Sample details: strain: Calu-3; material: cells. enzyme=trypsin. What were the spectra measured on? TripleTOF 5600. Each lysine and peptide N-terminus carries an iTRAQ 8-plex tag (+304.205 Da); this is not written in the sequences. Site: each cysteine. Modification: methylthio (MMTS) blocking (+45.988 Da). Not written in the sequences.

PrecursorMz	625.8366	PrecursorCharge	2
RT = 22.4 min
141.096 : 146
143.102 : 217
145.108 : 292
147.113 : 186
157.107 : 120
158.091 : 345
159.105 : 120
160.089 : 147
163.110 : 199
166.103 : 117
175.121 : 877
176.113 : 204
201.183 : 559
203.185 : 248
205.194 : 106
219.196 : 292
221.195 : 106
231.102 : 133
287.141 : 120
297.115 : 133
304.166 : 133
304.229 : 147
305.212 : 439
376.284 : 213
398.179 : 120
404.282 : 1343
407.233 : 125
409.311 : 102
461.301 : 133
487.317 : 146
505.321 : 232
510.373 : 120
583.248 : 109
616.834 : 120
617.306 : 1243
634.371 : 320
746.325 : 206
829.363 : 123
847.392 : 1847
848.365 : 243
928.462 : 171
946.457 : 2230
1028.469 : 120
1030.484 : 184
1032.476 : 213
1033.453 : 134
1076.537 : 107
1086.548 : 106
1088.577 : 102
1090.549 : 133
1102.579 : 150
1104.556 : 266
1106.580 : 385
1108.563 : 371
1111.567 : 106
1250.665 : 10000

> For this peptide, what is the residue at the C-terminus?
Arginine, R.

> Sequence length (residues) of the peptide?
The peptide has 8 residues.

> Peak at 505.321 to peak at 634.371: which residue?
The residue matching the gap of 129.050 is glutamate (E), residue mass 129.043.

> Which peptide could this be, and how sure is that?
VTEGQQER [high, 95%]

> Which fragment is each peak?
- y1, 175.121
- y2, 304.166
- y5, 617.306
- y7, 847.392
- b1, 404.282
- b2, 505.321
- b3, 634.371
- b7, 1076.537
- y1-NH3, 158.091
- y2-NH3, 287.141
- b2-H2O, 487.317
- a1, 376.284
- p-H2O^2, 616.834
- p, 1250.665
- whole tag, 305.212

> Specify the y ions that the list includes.
y1, y2, y5 and y7.

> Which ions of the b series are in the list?
b1, b2, b3 and b7.

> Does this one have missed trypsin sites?
No site was missed.

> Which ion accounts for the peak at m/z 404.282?
m/z 404.282 is assigned as b1, that is, the first residue (V), charge 1+.